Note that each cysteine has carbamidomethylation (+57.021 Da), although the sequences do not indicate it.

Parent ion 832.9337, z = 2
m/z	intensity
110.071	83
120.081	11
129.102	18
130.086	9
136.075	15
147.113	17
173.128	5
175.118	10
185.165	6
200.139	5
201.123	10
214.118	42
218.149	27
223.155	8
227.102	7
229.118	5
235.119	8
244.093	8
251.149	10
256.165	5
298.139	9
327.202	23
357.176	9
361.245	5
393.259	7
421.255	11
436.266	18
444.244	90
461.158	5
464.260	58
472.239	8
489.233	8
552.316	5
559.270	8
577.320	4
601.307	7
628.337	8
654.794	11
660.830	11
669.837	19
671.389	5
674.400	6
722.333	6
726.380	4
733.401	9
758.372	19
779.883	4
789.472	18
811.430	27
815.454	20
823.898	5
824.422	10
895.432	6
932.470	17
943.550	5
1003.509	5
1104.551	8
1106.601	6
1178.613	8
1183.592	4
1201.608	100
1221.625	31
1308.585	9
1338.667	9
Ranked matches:
1. (carb)-AVLHPTAPLYDPEAK	99%
Formula: C76H117N19O23
Monoisotopic mass: 1663.8570 Da
Precursor error: -2.5 ppm
Intensity explained: 74%
Cleavages seen: 11 of 14
Protein: Mitochondrial Rho GTPase 2 (RHOT2, Q8IXI1)
Position in protein: 165-179
Observed mass: 1663.853 Da
Residues whose order the peaks leave open: A1-V2, P8-L9, P12-E13
Annotated peaks: y(11) (1201.608) | y(4) (444.244) | immonium H (110.071) | b(4) (464.260) | b(2) (214.118) | b(11) (1221.625) | y(2) (218.149) | b(3) (327.202) | y(12)^2 (669.837) | a(4) (436.266) | y(1)-18 (129.102) | y(8) (932.470) | y(1) (147.113) | immonium Y (136.075) | y(12)-18^2 (660.830) | p-17^2 (824.422) | int(LH) (251.149) | y(2)-17 (201.123) | y(1)-17 (130.086) | y(12) (1338.667) | b(7) (733.401) | int(PEA) (298.139) | int(PLYD) (489.233) | y(10) (1104.551) | int(LH-28) (223.155) | y(5) (559.270) | int(HP) (235.119) | int(PE) (227.102) | y(11)^2 (601.307) | b(10) (1106.601) | y(6) (722.333) | y(9) (1003.509) | y(2)-18 (200.139) | y(13)^2 (726.380) | y(11)-18 (1183.592)

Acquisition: Source organism: Homo sapiens. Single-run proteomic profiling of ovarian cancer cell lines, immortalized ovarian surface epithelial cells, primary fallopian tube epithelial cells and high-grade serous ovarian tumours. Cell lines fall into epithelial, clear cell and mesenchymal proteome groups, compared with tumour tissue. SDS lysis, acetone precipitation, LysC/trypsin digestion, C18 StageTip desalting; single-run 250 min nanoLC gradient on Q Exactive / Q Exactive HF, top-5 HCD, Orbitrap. The digesting enzyme was trypsin. Fragmentation method: HCD.